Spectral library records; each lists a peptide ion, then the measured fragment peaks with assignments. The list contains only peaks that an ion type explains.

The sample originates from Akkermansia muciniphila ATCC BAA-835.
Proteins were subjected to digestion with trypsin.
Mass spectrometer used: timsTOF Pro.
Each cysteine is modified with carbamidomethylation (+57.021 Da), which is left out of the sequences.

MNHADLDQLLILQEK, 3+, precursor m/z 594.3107
258.107;4.64 [int. QE]
355.233;6.70 [int. QLL]
383.147;6.37 [b3]
386.196;7.62 [y3-H2O]
390.159;4.47 [b7-H2O++]
404.216;17.83 [y3]
454.185;5.99 [b4]
454.682;23.96 [b8-NH3++]
463.194;33.42 [b8++]
510.724;9.35 [b9-H2O++]
511.219;13.04 [b9-NH3++]
517.297;87.99 [y4]
567.278;4.42 [b10-H2O++]
569.207;19.70 [b5]
630.382;100.00 [y5]
654.305;5.91 [a6]
664.275;7.59 [b6-H2O]
682.292;14.21 [b6]
743.460;82.67 [y6]
797.325;54.88 [b7]
856.544;24.54 [y7]
925.381;51.27 [b8]
1038.465;31.30 [b9]
Confidence: 99%

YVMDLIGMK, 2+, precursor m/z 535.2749
235.147;3.98 [a2]
263.136;3.38 [b2]
335.172;10.02 [y3]
360.155;18.35 [int. MDL]
448.262;6.23 [y4]
561.336;10.27 [y5]
676.366;29.71 [y6]
789.386;4.41 [y7-H2O]
807.408;100.00 [y7]
906.472;26.03 [y8]
1069.535;9.48 [prec]
Confidence: 99%